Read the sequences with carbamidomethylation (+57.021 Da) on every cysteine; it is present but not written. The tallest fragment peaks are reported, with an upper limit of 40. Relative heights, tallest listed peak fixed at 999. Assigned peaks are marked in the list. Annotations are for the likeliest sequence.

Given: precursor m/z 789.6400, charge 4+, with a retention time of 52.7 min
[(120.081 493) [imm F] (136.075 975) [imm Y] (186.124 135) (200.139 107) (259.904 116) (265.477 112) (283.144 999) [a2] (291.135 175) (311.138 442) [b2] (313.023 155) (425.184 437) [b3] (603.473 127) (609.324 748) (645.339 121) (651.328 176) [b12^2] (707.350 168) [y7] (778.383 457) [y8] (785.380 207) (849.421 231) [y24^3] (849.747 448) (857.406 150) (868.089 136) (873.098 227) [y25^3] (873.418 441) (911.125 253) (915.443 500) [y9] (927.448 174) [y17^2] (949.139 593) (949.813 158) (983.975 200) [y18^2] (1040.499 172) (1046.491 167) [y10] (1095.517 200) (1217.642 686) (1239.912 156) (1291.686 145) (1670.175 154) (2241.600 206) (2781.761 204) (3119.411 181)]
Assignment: YFNLASQGGHILAFYNLAQMHASGTGVMR at M+1 (prob. 90%)
Modifications: none
Elemental formula: C141H212N40O39S2
Monoisotopic mass: 3153.5277 Da
Intensity explained: 47%
Protein: Protein sel-1 homolog 1 (SEL1L, Q9UBV2)
Order taken from the database: Y1-F2, S6-I11, A13-Q19, S23-R29

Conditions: Organism of origin: Homo sapiens. The protease here was trypsin. Note that fragmentation was by HCD.